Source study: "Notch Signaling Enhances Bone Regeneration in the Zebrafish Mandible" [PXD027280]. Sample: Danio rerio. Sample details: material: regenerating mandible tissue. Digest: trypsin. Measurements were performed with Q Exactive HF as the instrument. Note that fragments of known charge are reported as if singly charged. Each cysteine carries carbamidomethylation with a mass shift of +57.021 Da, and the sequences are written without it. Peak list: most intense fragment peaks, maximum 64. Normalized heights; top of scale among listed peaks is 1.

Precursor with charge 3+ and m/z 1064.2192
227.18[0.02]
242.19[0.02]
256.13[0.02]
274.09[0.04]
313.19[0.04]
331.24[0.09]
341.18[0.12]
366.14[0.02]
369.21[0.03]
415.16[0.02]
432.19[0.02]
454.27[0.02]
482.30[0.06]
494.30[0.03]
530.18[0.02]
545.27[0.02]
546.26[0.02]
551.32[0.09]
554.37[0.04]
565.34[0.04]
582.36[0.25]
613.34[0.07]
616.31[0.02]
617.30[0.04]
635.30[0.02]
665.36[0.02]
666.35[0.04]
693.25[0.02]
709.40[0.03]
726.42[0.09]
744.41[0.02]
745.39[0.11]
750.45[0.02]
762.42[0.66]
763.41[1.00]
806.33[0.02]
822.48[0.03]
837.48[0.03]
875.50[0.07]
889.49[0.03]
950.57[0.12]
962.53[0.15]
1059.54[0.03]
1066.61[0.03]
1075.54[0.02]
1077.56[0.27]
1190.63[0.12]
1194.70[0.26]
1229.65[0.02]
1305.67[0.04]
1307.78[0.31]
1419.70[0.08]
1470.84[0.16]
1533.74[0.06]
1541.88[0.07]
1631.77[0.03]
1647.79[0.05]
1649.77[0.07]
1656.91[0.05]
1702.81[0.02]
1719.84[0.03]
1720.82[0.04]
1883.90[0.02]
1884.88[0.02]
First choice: KLPSGVPASLLMLYADN[Deamidated]NDIDSIPNGYLAK, 0.55; or KLPSGVPASLLMLYADNNDIDSIPNGYLAK picked at isotope +1, 0.25; or KLPSGVPASLLMLYADNN[Deamidated]DIDSIPNGYLAK, 0.10
From protein: Lumican (lum, Q6IQQ7); Precursor neutral mass: 3189.636 Da
Peak labels, assuming the first: 762.42 -> y7 | 1307.78 -> b13 | 1077.56 -> y10 | 1194.70 -> b12 | 582.36 -> b6 | 1470.84 -> b14 | 962.53 -> y9 | 1190.63 -> y11 | 341.18 -> internal-PSGV | 950.57 -> b10 | 745.39 -> y7-NH3 | 551.32 -> y5 | 331.24 -> y3 | 1419.70 -> y13 | 875.50 -> y8 | 613.34 -> internal-PASLLM | 1541.88 -> b15 | 1649.77 -> y15 | 482.30 -> internal-PASLL | 1656.91 -> b16 | 565.34 -> b6-NH3 | 1305.67 -> y12 | 1720.82 -> y16 | 554.37 -> a6 | 837.48 -> b9 | 369.21 -> internal-PASL | 1059.54 -> y10-H2O | 1631.77 -> y15-H2O | 494.30 -> y4 | 432.19 -> internal-PNGY | 616.31 -> internal-PNGYLA | 545.27 -> internal-PNGYL | 227.18 -> internal-LL | 242.19 -> b2 | 256.13 -> internal-PAS | 665.36 -> y6 | 750.45 -> b8 | 1702.81 -> y16-H2O